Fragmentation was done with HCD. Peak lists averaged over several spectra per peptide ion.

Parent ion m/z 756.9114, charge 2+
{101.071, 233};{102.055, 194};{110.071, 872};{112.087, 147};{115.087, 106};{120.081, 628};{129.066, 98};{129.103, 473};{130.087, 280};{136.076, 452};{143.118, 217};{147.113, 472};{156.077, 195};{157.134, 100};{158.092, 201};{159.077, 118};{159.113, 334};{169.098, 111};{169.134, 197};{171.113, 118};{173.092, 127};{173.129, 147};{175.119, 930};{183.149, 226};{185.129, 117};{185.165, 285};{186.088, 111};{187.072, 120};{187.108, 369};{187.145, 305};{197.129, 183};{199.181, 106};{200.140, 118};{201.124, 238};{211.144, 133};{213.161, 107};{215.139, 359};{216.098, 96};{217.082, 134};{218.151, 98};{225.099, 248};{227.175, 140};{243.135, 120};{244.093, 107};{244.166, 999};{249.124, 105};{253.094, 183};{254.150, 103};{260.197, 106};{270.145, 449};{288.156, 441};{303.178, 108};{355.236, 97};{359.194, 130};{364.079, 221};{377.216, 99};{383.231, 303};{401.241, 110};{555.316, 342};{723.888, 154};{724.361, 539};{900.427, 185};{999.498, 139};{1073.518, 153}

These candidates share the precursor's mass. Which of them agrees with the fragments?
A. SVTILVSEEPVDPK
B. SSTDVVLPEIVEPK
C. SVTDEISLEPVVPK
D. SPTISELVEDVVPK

Answer: A
Matched b and y ions: 9 for A, 2 for B, 4 for C and 2 for D.

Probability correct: 99%
Interpreted peaks: 102.055 (Imm-E) | 129.103 (y_1-H2O+) | 130.087 (y_1-NH3+) | 147.113 (y_1+) | 159.113 (a_2+) | 169.098 (b_2-H2O+) | 187.108 (b_2+) | 244.166 (y_2+) | 270.145 (b_3-H2O+) | 288.156 (b_3+) | 359.194 (y_3+) | 383.231 (b_4-H2O+) | 401.241 (b_4+) | 555.316 (y_5+) | 900.427 (y_8+) | 999.498 (y_9+)